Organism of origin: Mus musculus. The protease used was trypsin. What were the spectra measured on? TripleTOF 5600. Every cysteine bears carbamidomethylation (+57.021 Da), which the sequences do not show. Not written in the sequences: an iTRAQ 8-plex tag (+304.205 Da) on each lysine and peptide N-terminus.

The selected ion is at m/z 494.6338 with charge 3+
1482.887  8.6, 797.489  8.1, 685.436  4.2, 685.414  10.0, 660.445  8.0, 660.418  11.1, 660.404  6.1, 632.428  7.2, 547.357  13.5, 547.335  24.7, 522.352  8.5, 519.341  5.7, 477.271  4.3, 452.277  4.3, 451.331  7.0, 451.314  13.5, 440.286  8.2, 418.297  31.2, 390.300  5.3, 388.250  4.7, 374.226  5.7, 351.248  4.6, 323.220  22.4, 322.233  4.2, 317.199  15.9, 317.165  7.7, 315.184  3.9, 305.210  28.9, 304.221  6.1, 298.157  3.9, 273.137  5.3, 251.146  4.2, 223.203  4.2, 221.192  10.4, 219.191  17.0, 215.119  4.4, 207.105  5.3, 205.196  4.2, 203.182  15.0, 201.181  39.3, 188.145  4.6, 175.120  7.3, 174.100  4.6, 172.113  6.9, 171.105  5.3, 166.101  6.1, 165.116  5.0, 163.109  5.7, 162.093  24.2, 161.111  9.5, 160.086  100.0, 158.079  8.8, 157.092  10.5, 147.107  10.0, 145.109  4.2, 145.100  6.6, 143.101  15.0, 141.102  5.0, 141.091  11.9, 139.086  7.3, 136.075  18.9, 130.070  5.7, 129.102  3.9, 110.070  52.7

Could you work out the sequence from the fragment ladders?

The precursor sits at m/z 494.6338 with charge 3+, so the neutral mass is 1480.880 Da.

y ladder as read from the C-terminus, with water plus a proton (19.018) as the base:
y1 451.314: +432.296 = K(+304.21)
y2 522.352: +71.038 = A
y3 685.414: +163.062 = Y
Final y -> MH+: 796.47 = an unassigned stretch

b ions in order from the N-terminus, measured from a proton (1.007):
b1 418.297: +417.290 = L/I with the terminal +304.21
b2 547.335: +129.038 = E
b3 660.418: +113.083 = L/I

The complement of y 685.414 lies 137.06 from b 660.418: H

Answer: the peptide is IEIHYAK, with calculated mass 1480.886 Da. Note that the steps do not separate L from I.

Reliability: 0.99
Explained peaks:
  110.070 imm H
  136.075 imm Y
  305.210 cleaved tag
  390.300 a1
  418.297 b1
  451.314 y1
  519.341 a2
  522.352 y2
  547.335 b2
  632.428 a3
  660.418 b3
  685.414 y3